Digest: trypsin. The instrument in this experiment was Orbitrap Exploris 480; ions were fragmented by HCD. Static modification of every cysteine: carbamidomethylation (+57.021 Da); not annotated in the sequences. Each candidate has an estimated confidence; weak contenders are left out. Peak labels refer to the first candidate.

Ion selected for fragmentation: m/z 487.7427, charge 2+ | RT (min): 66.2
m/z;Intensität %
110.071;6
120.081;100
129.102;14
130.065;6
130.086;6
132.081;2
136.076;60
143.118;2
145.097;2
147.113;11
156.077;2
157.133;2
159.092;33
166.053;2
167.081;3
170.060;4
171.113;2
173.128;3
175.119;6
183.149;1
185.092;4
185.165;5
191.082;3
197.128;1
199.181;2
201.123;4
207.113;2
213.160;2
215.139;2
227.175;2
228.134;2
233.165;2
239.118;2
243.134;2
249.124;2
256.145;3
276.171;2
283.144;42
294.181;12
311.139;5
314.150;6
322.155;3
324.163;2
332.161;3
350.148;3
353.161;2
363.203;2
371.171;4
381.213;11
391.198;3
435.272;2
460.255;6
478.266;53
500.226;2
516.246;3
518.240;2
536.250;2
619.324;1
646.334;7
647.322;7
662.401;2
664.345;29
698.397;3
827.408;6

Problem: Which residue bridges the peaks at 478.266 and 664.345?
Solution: With a residue mass of 186.079, tryptophan (W) matches the gap of 186.079.

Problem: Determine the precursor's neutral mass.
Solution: 973.471 Da, from (m/z − 1.00728) × 2.

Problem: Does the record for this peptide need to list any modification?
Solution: No, there is none to report.

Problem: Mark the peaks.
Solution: 120.081: immonium F | 136.076: immonium Y | 478.266: y_4+ | 283.144: a_2+ | 159.092: immonium W | 664.345: y_5+ | 129.102: y_1-H2O+ | 294.181: y_2+ | 147.113: y_1+ | 381.213: y_3+ | 646.334: y_5-H2O+ | 647.322: y_5-NH3+ | 827.408: y_6+ | 130.086: y_1-NH3+ | 460.255: y_4-H2O+ | 314.150: int(PSF-H2O) | 311.139: b_2+ | 185.092: int(PS) | 371.171: int(WPS) | 332.161: int(PSF) | 322.155: int(YW-CO) | 350.148: int(YW) | 167.081: int(PS-H2O) | 363.203: y_3-H2O+ | 276.171: y_2-H2O+ | 353.161: int(WPS-H2O) | 324.163: y_5-NH3++ | 518.240: int(WPSF)

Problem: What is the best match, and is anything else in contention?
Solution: {"FYWPSFK": 0.98}

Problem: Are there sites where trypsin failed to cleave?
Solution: There are none.

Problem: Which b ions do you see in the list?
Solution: b2.

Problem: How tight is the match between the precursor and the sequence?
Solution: m/z (calc) = 487.7422; error = +1.1 ppm.

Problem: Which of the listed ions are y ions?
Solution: y1, y2, y3, y4, y5 and y6.